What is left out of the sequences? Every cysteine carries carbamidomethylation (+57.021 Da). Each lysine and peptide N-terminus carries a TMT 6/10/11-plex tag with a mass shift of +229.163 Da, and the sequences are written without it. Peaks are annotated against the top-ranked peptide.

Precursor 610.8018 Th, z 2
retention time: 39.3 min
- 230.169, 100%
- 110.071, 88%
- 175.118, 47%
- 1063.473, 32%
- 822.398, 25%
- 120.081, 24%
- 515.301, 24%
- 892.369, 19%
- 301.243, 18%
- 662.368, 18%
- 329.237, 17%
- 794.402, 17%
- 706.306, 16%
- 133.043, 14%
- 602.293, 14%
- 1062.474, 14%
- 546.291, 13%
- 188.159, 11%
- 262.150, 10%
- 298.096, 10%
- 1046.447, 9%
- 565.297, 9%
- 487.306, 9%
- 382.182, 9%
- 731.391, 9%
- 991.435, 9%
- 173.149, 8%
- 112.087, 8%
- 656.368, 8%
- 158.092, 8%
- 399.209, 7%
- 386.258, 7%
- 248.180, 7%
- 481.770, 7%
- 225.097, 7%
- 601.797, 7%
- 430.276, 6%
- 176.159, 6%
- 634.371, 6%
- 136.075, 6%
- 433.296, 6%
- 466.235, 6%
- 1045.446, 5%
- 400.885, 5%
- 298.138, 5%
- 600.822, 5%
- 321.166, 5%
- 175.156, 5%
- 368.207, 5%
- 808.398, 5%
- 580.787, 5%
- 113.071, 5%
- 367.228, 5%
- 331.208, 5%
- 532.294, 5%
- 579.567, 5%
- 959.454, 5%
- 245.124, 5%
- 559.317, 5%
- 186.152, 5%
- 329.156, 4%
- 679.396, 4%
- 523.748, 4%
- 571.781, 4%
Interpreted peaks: 110.071: immonium H; 112.087: immonium R-NH3; 120.081: immonium F; 133.043: immonium C(cam); 158.092: y1-NH3; 175.118: y1; 225.097: internal HS; 230.169: tag ion; 245.124: y2-NH3; 262.150: y2; 298.096: internal CH; 301.243: a1; 329.237: b1; 382.182: y3-NH3; 386.258: b2; 399.209: y3; 487.306: a3; 515.301: b3; 523.748: b7^2+; 601.797: p-H2O^2+; 602.293: p-NH3^2+; 634.371: a4; 662.368: b4; 706.306: y5; 794.402: a5; 822.398: b5; 892.369: y7; 959.454: b6
Call: VGEFCHSR (99%)
PTMs: only the fixed ones | Formula: C49[13C]4H82N15[15N]O15S | Precursor error: -6.6 ppm | Bond coverage: 7 of 7 | Species: Mus musculus | Measured neutral mass: 1219.589 Da

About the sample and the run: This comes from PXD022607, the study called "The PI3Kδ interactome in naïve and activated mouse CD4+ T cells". Taxonomy: Mus musculus. Protease: trypsin. Instrument and fragmentation method: Q Exactive Plus, HCD.